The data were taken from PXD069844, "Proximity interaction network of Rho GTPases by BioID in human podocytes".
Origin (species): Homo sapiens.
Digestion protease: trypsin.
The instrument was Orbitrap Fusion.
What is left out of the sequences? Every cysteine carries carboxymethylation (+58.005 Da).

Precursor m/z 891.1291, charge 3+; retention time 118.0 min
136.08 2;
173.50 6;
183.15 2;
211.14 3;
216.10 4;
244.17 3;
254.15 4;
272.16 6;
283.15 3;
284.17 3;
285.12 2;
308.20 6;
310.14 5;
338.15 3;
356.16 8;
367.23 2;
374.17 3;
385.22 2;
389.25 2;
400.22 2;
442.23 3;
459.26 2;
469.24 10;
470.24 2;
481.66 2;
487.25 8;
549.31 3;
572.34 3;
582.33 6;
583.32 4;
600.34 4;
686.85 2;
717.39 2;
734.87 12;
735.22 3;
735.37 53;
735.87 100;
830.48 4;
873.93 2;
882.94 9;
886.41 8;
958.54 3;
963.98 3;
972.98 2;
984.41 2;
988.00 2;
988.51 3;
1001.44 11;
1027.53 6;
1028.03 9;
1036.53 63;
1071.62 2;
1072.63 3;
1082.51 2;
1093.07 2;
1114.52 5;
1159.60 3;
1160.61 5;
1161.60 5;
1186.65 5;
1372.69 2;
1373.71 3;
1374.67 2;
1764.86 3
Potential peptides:
- ISQSALPPLPGSPAIQIN[Deamidated]GEWETHK (probable)
Modifications: deamidation on N18
Molecular formula: C120H187N31O38
Precursor error: +0.1 ppm
Explained intensity: 39%
Bond coverage: 9 of 24
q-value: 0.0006
Precursor neutral mass: 2670.365 Da
Order not shown by the fragments: I1-A5, P8-L9, P10-Q16, G19-E22, H24-K25
Annotated peaks:
  254.15 int. SAL-H2O
  272.16 int. SAL
  284.17 y2
  308.20 int. LPP
  385.22 y3
  400.22 int. QSAL
  459.26 a5
  469.24 b5-H2O
  487.25 b5
  549.31 int. PPLPGS
  572.34 a6
  582.33 b6-H2O
  600.34 b6
  873.93 y16-H2O^2+
  882.94 y16^2+
  886.41 y7
  984.41 y8-NH3
  988.00 y18^2+
  1001.44 y8
  1027.53 y19-H2O^2+
  1028.03 y19-NH3^2+
  1036.53 y19^2+
  1093.07 y20^2+
  1114.52 y9
  1764.86 y16